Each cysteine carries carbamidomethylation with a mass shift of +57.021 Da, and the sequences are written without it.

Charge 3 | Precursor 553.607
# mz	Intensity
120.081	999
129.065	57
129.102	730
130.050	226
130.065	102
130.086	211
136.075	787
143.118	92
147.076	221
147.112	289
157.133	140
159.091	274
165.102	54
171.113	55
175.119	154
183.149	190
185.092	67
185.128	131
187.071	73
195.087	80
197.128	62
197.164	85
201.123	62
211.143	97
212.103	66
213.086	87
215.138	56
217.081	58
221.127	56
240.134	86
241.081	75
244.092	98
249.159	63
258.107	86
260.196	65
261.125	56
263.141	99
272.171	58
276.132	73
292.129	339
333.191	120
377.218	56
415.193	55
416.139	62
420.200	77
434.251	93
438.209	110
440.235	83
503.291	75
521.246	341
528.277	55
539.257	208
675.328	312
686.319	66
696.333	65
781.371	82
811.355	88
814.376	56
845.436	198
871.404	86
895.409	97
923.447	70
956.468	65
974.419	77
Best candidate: HGGSVTFQGIGDDQIK (0.99)
Molecular formula: C71H111N21O25; Share of listed intensity explained: 43%; Protein match: Testis specific basic protein (Tsbp1, Q3V0M8); Protein positions: 208-223; Organism: Mus musculus; Neutral mass: 1657.799 Da; Order not fixed by the main ion series: H1-G2, G3-V5, G11-Q14
Peaks accounted for: immonium F at 120.081, y1-H2O at 129.102, y1-NH3 at 130.086, y1 at 147.112, b2 at 195.087, y2 at 260.196, b6-H2O++ at 261.125, int(GDDQ) at 416.139, b5-H2O at 420.200, b5 at 438.209, b6-H2O at 521.246, b6 at 539.257, y6 at 675.328, b7 at 686.319, b8 at 814.376, y8 at 845.436, b9 at 871.404, y9-NH3 at 956.468

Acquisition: The biological source of the sample is Mus musculus. Recorded for this sample: material: male germ cells; time: round spermatids; fraction: fraction 1. The protease used was trypsin. Fragmentation by HCD; spectra measured on Q Exactive HF.